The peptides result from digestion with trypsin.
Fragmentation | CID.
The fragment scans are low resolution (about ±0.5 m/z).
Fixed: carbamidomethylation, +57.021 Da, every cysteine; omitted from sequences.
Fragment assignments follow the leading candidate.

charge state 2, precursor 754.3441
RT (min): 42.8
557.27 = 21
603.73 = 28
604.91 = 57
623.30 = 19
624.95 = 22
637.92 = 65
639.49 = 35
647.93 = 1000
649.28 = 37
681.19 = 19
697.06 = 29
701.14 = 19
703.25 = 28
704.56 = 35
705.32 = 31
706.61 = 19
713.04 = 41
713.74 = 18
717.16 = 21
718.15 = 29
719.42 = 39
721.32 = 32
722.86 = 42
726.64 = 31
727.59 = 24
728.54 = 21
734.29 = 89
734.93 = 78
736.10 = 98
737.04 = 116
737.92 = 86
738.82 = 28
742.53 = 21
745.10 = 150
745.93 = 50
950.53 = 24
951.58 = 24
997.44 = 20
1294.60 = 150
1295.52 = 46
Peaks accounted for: y5 649.28 | y11 1294.60 | y11²⁺ 647.93 | precursor-H2O²⁺ 745.10 | y11 13C 1295.52
Ranking:
- NVPEANAYWDNSK, probability 0.90
Chemical formula: C66H94N18O23
Calculated monoisotopic mass: 1506.6739 Da
Precursor error: -0.2 ppm
Intensity explained: 50%
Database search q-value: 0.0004